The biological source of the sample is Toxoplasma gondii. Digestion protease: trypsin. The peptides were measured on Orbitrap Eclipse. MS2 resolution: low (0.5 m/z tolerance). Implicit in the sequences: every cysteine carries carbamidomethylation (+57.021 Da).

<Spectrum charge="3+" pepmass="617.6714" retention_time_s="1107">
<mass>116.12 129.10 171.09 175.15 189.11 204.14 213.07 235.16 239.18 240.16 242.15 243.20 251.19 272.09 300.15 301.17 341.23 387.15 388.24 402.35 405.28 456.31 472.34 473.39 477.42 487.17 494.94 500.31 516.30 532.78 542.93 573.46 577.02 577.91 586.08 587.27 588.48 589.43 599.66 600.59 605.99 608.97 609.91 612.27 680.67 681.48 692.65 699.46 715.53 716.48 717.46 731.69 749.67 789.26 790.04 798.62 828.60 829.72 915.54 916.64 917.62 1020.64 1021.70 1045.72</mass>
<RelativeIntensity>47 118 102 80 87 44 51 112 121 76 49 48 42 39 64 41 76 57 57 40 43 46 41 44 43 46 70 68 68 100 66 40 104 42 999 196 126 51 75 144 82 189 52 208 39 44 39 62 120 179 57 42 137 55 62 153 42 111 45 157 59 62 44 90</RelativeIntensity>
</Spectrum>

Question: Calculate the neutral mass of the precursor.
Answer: 1849.992 Da, obtained as 3 × (m/z − 1.00728).

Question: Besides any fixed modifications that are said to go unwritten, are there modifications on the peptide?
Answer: No, there is none to report.

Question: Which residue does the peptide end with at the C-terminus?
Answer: Lysine, symbol K.

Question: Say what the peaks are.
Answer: y2 +GK (204.14) | y3 +H (341.23) | y3++ (171.09) | y4 +D (456.31) | y10 (1020.64) | y14++ (749.67) | b2-H2O (239.18) | y1-H2O or b2++ (129.10) | y10 M+1 (1021.70)

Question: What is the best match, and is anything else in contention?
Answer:
1. QKPHINIGTIGHVDHGK - near certain